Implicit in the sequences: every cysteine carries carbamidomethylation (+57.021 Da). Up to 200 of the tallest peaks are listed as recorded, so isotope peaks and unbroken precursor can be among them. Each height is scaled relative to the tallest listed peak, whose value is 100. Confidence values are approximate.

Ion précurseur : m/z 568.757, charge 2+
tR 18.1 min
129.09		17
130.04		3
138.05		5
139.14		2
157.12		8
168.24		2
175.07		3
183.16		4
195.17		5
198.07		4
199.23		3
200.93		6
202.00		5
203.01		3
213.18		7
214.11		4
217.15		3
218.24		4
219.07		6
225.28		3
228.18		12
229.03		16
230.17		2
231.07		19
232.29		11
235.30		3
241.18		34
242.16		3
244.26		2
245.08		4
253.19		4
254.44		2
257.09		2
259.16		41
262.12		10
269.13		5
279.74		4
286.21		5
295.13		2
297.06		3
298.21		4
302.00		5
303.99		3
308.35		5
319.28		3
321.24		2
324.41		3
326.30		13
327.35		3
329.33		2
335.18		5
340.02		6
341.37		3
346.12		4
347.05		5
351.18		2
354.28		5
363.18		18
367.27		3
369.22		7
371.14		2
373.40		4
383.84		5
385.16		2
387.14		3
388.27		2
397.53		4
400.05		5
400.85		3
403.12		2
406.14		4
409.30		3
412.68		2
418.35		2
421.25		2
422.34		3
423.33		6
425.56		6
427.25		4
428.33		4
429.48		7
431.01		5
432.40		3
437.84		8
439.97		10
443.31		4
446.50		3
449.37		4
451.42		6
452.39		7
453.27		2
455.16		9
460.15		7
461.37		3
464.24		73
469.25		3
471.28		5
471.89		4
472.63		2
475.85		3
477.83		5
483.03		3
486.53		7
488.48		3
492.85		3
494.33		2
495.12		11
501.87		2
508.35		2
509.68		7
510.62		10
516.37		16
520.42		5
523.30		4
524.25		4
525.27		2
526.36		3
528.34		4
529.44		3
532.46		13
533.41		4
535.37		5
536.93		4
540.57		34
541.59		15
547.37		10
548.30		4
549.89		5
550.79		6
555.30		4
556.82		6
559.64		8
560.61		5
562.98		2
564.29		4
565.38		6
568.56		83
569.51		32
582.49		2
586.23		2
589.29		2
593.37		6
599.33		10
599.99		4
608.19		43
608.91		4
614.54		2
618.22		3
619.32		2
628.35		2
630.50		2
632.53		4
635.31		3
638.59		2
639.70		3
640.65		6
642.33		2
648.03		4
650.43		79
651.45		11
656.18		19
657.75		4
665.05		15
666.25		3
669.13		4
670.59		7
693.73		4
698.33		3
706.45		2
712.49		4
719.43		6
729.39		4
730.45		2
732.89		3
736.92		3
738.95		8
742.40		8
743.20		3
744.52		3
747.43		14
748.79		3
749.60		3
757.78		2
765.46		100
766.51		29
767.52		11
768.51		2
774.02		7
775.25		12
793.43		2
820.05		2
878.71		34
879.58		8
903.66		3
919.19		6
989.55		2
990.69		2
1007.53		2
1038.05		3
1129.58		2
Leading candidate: EEIDGETTSR, probability 99%
PTMs: none; Molecular formula: C44H73N13O22; Theoretical neutral mass: 1135.4993 Da; Explained intensity: 34%; Backbone bonds with an ion: 7 of 9; Protein: Lipoprotein (KEC54_17305, A0A1P8QSJ1); Position in protein: 93-102; Measured neutral mass: 1135.499 Da; Residues the ladder does not order: S9-R10
Fragment assignments:
262.12: y2 +SR
363.18: y3 +T
464.24: y4 +T
593.37: y5 +E
650.43: y6 +G
765.46: y7 +D
878.71: y8 +I
439.97: y8^2
259.16: b2 +EE
747.43: y7-H2O
989.55: y9-H2O
241.18: b2-H2O
354.28: b3-H2O
469.25: b4-H2O
231.07: a2
516.37: a5
651.45: y6 iso1
766.51: y7 iso1
879.58: y8 iso1

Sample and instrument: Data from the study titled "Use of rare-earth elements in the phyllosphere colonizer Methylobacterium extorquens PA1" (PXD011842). The sample originates from Methylorubrum extorquens PA1. Protease used: trypsin. The mass spectrometer used was Orbitrap Fusion, with HCD as the fragmentation method. Fragment m/z values are accurate only to about 0.5.